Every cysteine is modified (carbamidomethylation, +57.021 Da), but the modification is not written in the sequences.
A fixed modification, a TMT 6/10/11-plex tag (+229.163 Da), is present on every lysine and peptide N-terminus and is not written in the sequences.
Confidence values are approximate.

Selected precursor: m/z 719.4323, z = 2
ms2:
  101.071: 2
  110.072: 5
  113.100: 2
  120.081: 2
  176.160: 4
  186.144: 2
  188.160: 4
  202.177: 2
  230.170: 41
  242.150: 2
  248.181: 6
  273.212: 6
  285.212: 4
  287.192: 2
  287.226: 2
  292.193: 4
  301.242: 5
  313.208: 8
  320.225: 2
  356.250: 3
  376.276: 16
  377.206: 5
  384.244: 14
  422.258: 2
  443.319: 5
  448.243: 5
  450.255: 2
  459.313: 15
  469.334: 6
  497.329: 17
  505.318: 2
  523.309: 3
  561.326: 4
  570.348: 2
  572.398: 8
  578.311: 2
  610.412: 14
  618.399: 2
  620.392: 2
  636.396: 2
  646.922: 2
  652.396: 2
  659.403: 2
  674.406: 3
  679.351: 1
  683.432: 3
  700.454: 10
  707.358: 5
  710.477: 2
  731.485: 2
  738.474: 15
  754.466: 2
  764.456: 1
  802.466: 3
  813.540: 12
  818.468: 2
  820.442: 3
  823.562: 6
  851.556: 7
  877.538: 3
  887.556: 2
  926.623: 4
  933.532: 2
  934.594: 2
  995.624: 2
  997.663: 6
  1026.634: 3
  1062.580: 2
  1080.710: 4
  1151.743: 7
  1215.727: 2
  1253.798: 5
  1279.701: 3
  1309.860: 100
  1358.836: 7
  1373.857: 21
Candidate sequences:
  M(+15.99)AILQIM(+15.99)K, 90%
Modifications: oxidation on M1 and oxidation on M7
Elemental formula: C58[13C]8H118N12[15N]2O16S2
Monoisotopic mass: 1436.8501 Da
Precursor error: -0.0 ppm
Organism: Homo sapiens
Observed mass: 1436.850 Da
Residues the ladder does not order: none
Ion assignments: 101.071 [Q immonium], 230.170 [cleaved tag], 376.276 [y1+], 377.206 [b1+], 384.244 [b2-CH4SO+], 448.243 [b2+], 459.313 [y2-CH4SO+], 497.329 [b3-CH4SO+], 523.309 [y2+], 561.326 [b3+], 572.398 [y3-CH4SO+], 610.412 [b4-CH4SO+], 636.396 [y3+], 674.406 [b4+], 700.454 [y4-CH4SO+], 738.474 [b5-CH4SO+], 764.456 [y4+], 802.466 [b5+], 813.540 [y5-CH4SO+], 851.556 [b6-CH4SO+], 877.538 [y5+], 926.623 [y6-CH4SO+], 997.663 [y7-CH4SO+], 1062.580 [b7+]

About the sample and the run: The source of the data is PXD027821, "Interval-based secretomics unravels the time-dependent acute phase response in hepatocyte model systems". Organism(s): Homo sapiens. Secretomes dried, processed by SP3, digested with trypsin/LysC, TMT-labelled, pooled, high-pH reversed-phase fractionated into 8 fractions; nanoLC C18 50 cm, DDA on Q Exactive Plus or Orbitrap Fusion Lumos. Sample details: material: secretome (cell culture supernatant). The protein sample was treated with trypsin for digestion.